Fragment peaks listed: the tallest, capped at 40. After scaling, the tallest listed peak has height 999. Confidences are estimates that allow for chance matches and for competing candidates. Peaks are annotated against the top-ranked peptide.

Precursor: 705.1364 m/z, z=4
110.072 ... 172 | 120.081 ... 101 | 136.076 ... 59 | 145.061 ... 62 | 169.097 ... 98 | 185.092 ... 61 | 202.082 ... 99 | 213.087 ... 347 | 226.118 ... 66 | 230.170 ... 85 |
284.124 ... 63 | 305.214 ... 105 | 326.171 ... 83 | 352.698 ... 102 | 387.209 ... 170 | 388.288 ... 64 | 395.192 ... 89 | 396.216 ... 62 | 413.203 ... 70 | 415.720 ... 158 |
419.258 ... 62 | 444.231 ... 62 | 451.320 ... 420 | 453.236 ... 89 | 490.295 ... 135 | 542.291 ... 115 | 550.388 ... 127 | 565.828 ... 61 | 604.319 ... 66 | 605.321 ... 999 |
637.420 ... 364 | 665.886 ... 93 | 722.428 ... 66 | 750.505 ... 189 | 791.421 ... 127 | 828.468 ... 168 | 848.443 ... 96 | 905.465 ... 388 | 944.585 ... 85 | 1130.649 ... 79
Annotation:
y1 +K[+304.2071]	451.320
y2 +V	550.388
y3 +S	637.420
y4 +L	750.505
y6 +GH	944.585
y8 +GE	1130.649
y8(2+)	565.828
y10(2+) +SL	665.886
y11(2+) +I	722.428
y13(2+) +PD	828.468
b2 +[+304.2071]-GG	419.258
b3 +A	490.295
b4 +D	605.321
b6 +VS	791.421
b7 +G	848.443
b8 +G	905.465
int SG	145.061
int AP	169.097
int PD-28	185.092
int SGG	202.082
int PD	213.087
int APD	284.124
int PDI	326.171
int PDIS	413.203
H immonium	110.072
whole tag	305.214
Assignment: [+304.2071]-GGADVSGGVSAPDISLGEGHLSVK[+304.2071] 0.99
Modifications: a TMTpro tag on the N-terminus and a TMTpro tag on K24
Calculated mass: 2816.5165 Da
Matched intensity: 78%

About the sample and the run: Sample organism: Homo sapiens. The proteins were cleaved with trypsin. Data were collected with HCD fragmentation on Q Exactive.